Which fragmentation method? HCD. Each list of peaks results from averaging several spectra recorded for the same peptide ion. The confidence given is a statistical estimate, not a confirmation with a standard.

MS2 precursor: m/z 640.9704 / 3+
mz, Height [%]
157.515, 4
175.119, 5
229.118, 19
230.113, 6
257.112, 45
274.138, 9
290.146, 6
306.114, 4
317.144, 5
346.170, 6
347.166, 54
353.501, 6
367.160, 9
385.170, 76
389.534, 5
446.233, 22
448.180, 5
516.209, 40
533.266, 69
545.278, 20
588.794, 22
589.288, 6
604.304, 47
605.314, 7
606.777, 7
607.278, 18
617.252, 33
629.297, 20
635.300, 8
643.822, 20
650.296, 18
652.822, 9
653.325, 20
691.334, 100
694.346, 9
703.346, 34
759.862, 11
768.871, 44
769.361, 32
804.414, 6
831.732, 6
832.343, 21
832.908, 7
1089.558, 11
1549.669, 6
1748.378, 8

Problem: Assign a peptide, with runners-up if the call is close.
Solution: D[Formyl]IQMTQSPSTLSASVGDR [0.99]

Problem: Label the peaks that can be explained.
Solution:
- y1, 175.119
- a2, 229.118
- TQ internal, 230.113
- b2, 257.112
- y2, 290.146
- TQS internal, 317.144
- y7^2+, 346.170
- y3, 347.166
- b3-H2O, 367.160
- b3, 385.170
- y4, 446.233
- MTQS internal, 448.180
- b4, 516.209
- y5, 533.266
- y11^2+, 545.278
- y12^2+, 588.794
- y12^2+ isotope, 589.288
- y6, 604.304
- y6 isotope, 605.314
- b5, 617.252
- y13-H2O^2+, 643.822
- y13^2+, 652.822
- y7, 691.334
- y14-H2O^2+, 694.346
- y14^2+, 703.346
- y15-H2O^2+, 759.862
- y15^2+, 768.871
- y15^2+ isotope, 769.361
- y8, 804.414
- b7, 832.343
- y11, 1089.558

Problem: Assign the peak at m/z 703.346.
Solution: The ion observed at m/z 703.346 is y14^2+. It represents the last 14 residues (TQSPSTLSASVGDR), charge 2+.